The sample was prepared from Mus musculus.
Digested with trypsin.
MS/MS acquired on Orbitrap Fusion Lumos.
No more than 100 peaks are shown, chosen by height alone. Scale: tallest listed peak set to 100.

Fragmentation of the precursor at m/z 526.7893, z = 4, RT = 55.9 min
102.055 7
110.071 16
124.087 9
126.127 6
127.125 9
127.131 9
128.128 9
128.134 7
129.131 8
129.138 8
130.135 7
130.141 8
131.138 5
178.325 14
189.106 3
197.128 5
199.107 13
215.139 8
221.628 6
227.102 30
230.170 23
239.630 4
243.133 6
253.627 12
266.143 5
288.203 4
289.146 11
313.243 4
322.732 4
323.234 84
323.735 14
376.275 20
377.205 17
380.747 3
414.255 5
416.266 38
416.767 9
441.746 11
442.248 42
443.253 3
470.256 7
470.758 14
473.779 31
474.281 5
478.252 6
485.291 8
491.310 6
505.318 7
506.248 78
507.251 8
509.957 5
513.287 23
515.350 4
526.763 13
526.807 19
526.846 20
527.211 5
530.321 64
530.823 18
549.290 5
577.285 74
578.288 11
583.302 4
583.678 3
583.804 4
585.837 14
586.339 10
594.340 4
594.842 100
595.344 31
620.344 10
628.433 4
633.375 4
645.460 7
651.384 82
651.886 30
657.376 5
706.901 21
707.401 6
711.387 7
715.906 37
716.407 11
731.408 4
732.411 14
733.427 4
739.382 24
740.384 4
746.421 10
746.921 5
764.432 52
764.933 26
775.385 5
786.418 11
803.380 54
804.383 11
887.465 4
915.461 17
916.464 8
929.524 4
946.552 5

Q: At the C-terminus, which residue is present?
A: Lysine, symbol K.

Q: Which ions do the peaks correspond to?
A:
| m/z | ion |
|---|---|
| 102.055 | immonium E |
| 126.127 | tag reporter |
| 127.125 | tag reporter |
| 127.131 | tag reporter |
| 128.128 | tag reporter |
| 128.134 | tag reporter |
| 129.131 | tag reporter |
| 129.138 | tag reporter |
| 130.135 | tag reporter |
| 130.141 | tag reporter |
| 131.138 | tag reporter |
| 199.107 | internal-PE-CO |
| 215.139 | internal-EI-CO |
| 227.102 | internal-PE |
| 230.170 | tag ion |
| 243.133 | internal-EI |
| 323.234 | y3++ |
| 323.735 | y3++ iso1 |
| 376.275 | y1+ |
| 377.205 | b1+ |
| 380.747 | y4++ |
| 416.266 | y5++ |
| 416.767 | y5++ iso1 |
| 442.248 | b2-CH4SO+ |
| 443.253 | b2-CH4SO+ iso1 |
| 473.779 | y6++ |
| 474.281 | y6++ iso1 |
| 478.252 | a2+ |
| 506.248 | b2+ |
| 507.251 | b2+ iso1 |
| 509.957 | y11+++ |
| 513.287 | b3-CH4SO+ |
| 515.350 | y2-NH3+ |
| 530.321 | y7++ |
| 530.823 | y7++ iso1 |
| 549.290 | a3+ |
| 577.285 | b3+ |
| 578.288 | b3+ iso1 |
| 585.837 | y8-H2O++ |
| 586.339 | y8-H2O++ iso1 |
| 594.842 | y8++ |
| 595.344 | y8++ iso1 |
| 628.433 | y3-NH3+ |
| 645.460 | y3+ |
| 651.384 | y9++ |
| 651.886 | y9++ iso1 |
| 706.901 | y10-H2O++ |
| 707.401 | y10-H2O++ iso1 |
| 715.906 | y10++ |
| 716.407 | y10++ iso1 |
| 739.382 | b5-CH4SO+ |
| 740.384 | b5-CH4SO+ iso1 |
| 764.432 | y11++ |
| 764.933 | y11++ iso1 |
| 775.385 | a5+ |
| 803.380 | b5+ |
| 804.383 | b5+ iso1 |
| 929.524 | y6-NH3+ |
| 946.552 | y6+ |

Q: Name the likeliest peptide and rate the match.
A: (+229.16)-M(+15.99)EAPEIELDADLRK(+229.16) [almost certain]

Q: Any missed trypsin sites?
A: No cut occurred after R13, so the count is 1.